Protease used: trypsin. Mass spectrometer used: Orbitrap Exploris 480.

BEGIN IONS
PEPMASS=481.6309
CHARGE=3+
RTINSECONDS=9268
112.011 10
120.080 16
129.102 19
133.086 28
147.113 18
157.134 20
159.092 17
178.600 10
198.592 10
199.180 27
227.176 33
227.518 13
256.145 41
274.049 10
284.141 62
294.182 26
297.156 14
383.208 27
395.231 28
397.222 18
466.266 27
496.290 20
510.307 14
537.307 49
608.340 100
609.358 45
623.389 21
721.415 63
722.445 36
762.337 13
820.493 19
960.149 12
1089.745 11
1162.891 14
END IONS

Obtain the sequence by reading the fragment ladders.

Given a precursor m/z of 481.6309 and a charge of 3+, the neutral mass equals 1441.871 Da.

y ladder, read from the C-terminal end, beginning with water plus a proton (19.018):
y1 147.113: +128.095 = K
y2 294.182: +147.069 = F
y3 395.231: +101.049 = T
y4 466.266: +71.035 = A
y5 537.307: +71.041 = A
y6 608.340: +71.033 = A
y7 721.415: +113.075 = L/I
y8 820.493: +99.078 = V
The whole peptide (MH+) lies 622.39 above the last y ion, matching a stretch of undetermined residues

b series (read from the N-terminus; start 1.007, a proton):
b2 227.176: +226.169 = a gap consistent with L/I + L/I
b? 623.389: +396.213 = a stretch of undetermined residues

So far the sequence reads [gap 226.169][gap 396.213]VLAAATFK, with masses in place of the unread parts. I and L are not distinguished.

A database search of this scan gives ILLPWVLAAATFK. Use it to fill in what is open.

The gap of 226.169 is IL, calculated 226.168.
The gap of 396.213 is LPW, calculated 396.216.
Peptide mass: 1441.870 Da (calculated).

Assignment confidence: 0.99
Fragment ions:
* 120.08 = immonium F
* 129.10 = y1-H2O
* 147.11 = y1
* 159.09 = immonium W
* 199.18 = a2
* 227.18 = b2
* 256.15 = internal PW-CO
* 284.14 = internal PW
* 294.18 = y2
* 383.21 = internal PWV
* 395.23 = y3
* 397.22 = internal LPW
* 466.27 = y4
* 496.29 = internal LPWV
* 510.31 = internal LLPW
* 537.31 = y5
* 608.34 = y6
* 623.39 = b5
* 721.42 = y7
* 820.49 = y8